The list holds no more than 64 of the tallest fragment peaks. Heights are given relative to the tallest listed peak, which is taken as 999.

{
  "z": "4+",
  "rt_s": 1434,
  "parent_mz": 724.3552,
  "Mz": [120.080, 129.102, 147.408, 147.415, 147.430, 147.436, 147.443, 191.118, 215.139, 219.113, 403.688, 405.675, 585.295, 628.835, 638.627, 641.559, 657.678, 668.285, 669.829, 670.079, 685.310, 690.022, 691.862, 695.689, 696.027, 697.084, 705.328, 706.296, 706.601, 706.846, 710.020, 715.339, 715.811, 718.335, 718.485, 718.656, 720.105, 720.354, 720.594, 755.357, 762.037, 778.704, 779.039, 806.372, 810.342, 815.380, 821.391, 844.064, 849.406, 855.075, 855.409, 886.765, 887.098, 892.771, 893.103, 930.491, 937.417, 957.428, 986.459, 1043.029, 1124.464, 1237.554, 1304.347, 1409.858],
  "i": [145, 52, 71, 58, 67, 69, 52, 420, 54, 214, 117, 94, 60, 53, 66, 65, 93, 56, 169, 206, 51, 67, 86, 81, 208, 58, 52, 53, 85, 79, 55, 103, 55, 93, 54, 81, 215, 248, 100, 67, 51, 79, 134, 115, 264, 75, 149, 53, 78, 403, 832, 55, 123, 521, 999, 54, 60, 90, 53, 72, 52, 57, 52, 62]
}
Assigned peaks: 893.103 [y23(3+) isotope], 855.409 [y22(3+) isotope], 892.771 [y23(3+)], 191.118 [a2], 855.075 [y22(3+)], 810.342 [y6], 720.354 [p-NH3(4+) isotope], 720.105 [p-NH3(4+)], 219.113 [b2], 670.079 [y23(4+) isotope], 669.829 [y23(4+)], 821.391 [y21(3+)], 120.080 [imm. F], 779.039 [y20(3+) isotope], 405.675 [y6(2+)], 957.428 [y16(2+)], 695.689 [b19(3+)], 778.704 [y20(3+)], 1043.029 [b19(2+)], 638.627 [y16(3+)], 641.559 [y22(4+)], 129.102 [y1-H2O], 1124.464 [y9]
Call: AFLTQAHLVGHQKTHTGEQPYEC[Carbamidomethyl]NK [high]
Formula: C126H192N38O39S; Monoisotopic mass: 2893.3930 Da; Mass error: -0.4 ppm; Share of listed intensity explained: 65%; Cleavages seen: 7 of 24; Order not shown by the fragments: A1-F2, A6-V9, G10-T16, G17-Q19, P20-K25

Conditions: Sample conditions: run type: standard. Fragmentation method: HCD. These are synthetic peptides, not a digest.